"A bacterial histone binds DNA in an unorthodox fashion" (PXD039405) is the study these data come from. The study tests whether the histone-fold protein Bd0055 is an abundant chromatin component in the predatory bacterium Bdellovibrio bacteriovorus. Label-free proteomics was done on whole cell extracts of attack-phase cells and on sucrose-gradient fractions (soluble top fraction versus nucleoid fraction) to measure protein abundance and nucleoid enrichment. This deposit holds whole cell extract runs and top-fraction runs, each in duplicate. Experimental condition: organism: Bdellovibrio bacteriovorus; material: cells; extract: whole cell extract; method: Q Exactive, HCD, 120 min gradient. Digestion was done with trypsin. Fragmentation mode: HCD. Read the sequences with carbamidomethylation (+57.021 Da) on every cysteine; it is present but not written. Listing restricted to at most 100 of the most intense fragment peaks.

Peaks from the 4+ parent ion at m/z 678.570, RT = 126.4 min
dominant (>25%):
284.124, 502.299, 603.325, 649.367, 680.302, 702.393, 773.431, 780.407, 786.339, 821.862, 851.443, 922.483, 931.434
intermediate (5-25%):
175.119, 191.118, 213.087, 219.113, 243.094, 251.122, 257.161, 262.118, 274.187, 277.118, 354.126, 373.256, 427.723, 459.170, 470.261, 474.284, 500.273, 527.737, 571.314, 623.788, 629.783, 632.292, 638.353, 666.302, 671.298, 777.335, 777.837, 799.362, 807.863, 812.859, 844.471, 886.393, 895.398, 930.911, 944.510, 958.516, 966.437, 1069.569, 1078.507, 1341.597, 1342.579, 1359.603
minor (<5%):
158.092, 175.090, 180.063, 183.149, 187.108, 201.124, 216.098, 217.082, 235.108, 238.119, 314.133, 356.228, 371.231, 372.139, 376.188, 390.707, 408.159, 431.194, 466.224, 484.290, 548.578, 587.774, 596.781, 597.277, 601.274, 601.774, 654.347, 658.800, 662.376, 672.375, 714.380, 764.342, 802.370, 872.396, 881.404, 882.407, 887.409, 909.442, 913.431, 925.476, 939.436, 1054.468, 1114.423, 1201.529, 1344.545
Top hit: KVEEAMNHDFGTPDAFAAMFEVVR (near certain)
Elemental formula: C120H179N31O37S2
Share of listed intensity explained: 64%
Backbone bonds with an ion: 16 of 23
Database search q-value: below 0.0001
Protein: Cysteine--tRNA ligase (cysS, Q6MKR7)
Residues: 350-373
Species: Bdellovibrio bacteriovorus
Residues whose order the peaks leave open: K1-N7, P13-D14
Fragment annotation: 175.12 = y1 +R, 274.19 = y2 +V, 373.26 = y3 +V, 502.30 = y4 +E, 649.37 = y5 +F, 780.41 = y6 +M, 390.71 = y6^2+, 851.44 = y7 +A, 922.48 = y8 +A, 802.37 = b7, 939.44 = b8 +H, 1054.47 = b9 +D, 527.74 = b9^2+, 1201.53 = b10 +F, 601.27 = b10^2+, 629.78 = b11^2+ +G, 1359.60 = b12 +T, 680.30 = b12^2+, 786.34 = b14^2+ +PD, 821.86 = b15^2+ +A, 895.40 = b16^2+ +F, 930.91 = b17^2+ +A, 966.44 = b18^2+ +A, 158.09 = y1-NH3, 257.16 = y2-NH3, 356.23 = y3-NH3, 484.29 = y4-H2O, 671.30 = b6-NH3, 1341.60 = b12-H2O, 1342.58 = b12-NH3, 777.34 = b14-H2O^2+, 777.84 = b14-NH3^2+, 812.86 = b15-H2O^2+, 886.39 = b16-H2O^2+, 191.12 = AF-CO internal, 213.09 = PD internal, 219.11 = AF internal, 277.12 = FE internal, 284.12 = PDA internal, 314.13 = TPD internal, 376.19 = FEV internal, 408.16 = MFE internal, 431.19 = PDAF internal, 601.77 = b10^2+ M+1